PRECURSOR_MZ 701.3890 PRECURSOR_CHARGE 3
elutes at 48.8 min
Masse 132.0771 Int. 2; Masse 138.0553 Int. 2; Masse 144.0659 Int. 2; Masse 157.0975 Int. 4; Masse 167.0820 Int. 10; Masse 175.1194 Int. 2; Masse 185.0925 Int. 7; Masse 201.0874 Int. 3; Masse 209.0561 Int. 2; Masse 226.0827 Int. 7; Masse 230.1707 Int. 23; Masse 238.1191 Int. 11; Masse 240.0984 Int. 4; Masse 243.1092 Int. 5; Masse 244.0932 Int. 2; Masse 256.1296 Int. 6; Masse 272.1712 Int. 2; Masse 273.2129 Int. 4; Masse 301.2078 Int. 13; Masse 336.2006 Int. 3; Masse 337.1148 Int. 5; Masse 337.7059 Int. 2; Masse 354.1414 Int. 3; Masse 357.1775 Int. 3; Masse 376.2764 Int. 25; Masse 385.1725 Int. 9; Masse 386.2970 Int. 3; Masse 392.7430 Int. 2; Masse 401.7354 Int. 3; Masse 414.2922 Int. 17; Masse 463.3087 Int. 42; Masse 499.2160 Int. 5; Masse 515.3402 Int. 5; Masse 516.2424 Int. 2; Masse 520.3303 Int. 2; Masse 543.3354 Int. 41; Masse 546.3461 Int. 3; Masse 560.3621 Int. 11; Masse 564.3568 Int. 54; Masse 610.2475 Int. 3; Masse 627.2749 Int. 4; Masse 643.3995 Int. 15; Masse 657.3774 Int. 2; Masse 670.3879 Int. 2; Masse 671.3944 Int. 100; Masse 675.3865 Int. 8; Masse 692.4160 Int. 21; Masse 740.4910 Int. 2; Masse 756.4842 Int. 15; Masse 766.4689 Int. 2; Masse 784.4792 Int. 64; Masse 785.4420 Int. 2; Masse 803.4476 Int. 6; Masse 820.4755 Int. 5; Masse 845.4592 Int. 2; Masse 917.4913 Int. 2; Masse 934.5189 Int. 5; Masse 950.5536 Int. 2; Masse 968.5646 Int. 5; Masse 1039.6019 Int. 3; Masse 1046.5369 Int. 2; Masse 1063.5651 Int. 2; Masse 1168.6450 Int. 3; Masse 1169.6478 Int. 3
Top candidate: [TMT6plex]-ALEQLPSAENQQTSK[TMT6plex]
How sure: 99%
PTMs: a TMT 6/10/11-plex tag on the N-terminus and a TMT 6/10/11-plex tag on K15 | Chemical formula: C84[13C]8H154N22[15N]2O31 | Monoisotopic mass: 2101.1421 Da | Error: +1.5 ppm | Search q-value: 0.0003 | Protein match: Muscle-specific protein 300 kDa (Msp300, M9MRD1) | Location: 11755-11769 | Neutral mass: 2101.145 Da | Order taken from the database: P6-S7
Ion assignments:
Masse 132.0771 Int. 2 ?; Masse 138.0553 Int. 2 ?; Masse 144.0659 Int. 2 ?; Masse 157.0975 Int. 4 int. PS-CO; Masse 167.0820 Int. 10 int. PS-H2O; Masse 175.1194 Int. 2 ?; Masse 185.0925 Int. 7 int. PS; Masse 201.0874 Int. 3 int. AE; Masse 209.0561 Int. 2 ?; Masse 226.0827 Int. 7 int. EN-H2O; Masse 230.1707 Int. 23 whole tag; Masse 238.1191 Int. 11 int. PSA-H2O; Masse 240.0984 Int. 4 ?; Masse 243.1092 Int. 5 int. NQ; Masse 244.0932 Int. 2 int. EN; Masse 256.1296 Int. 6 int. PSA; Masse 272.1712 Int. 2 ?; Masse 273.2129 Int. 4 a1; Masse 301.2078 Int. 13 b1; Masse 336.2006 Int. 3 ?; Masse 337.1148 Int. 5 ?; Masse 337.7059 Int. 2 y4-H2O++; Masse 354.1414 Int. 3 ?; Masse 357.1775 Int. 3 ?; Masse 376.2764 Int. 25 y1; Masse 385.1725 Int. 9 int. PSAE; Masse 386.2970 Int. 3 a2; Masse 392.7430 Int. 2 ?; Masse 401.7354 Int. 3 y5-H2O++; Masse 414.2922 Int. 17 b2; Masse 463.3087 Int. 42 y2; Masse 499.2160 Int. 5 int. PSAEN; Masse 515.3402 Int. 5 a3; Masse 516.2424 Int. 2 ?; Masse 520.3303 Int. 2 ?; Masse 543.3354 Int. 41 b3; Masse 546.3461 Int. 3 y3-H2O; Masse 560.3621 Int. 11 ?; Masse 564.3568 Int. 54 y3; Masse 610.2475 Int. 3 ?; Masse 627.2749 Int. 4 int. PSAENQ; Masse 643.3995 Int. 15 a4; Masse 657.3774 Int. 2 ?; Masse 670.3879 Int. 2 ?; Masse 671.3944 Int. 100 b4; Masse 675.3865 Int. 8 y4-NH3; Masse 692.4160 Int. 21 y4; Masse 740.4910 Int. 2 ?; Masse 756.4842 Int. 15 a5; Masse 766.4689 Int. 2 b5-H2O; Masse 784.4792 Int. 64 b5; Masse 785.4420 Int. 2 ?; Masse 803.4476 Int. 6 y5-NH3; Masse 820.4755 Int. 5 y5; Masse 845.4592 Int. 2 ?; Masse 917.4913 Int. 2 y6-NH3; Masse 934.5189 Int. 5 y6; Masse 950.5536 Int. 2 b7-H2O; Masse 968.5646 Int. 5 b7; Masse 1039.6019 Int. 3 b8; Masse 1046.5369 Int. 2 y7-NH3; Masse 1063.5651 Int. 2 y7; Masse 1168.6450 Int. 3 b9; Masse 1169.6478 Int. 3 b9 13C

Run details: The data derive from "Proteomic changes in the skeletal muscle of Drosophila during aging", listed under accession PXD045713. Organism(s): Drosophila melanogaster. Recorded for this sample: run type: fraction series; strain: w1118; material: thorax (skeletal muscle), male; mixed conditions: age 1 week and 8 weeks; fraction: 13. Digestion of the proteins employed trypsin. Acquisition details: instrument Orbitrap Fusion, fragmentation HCD.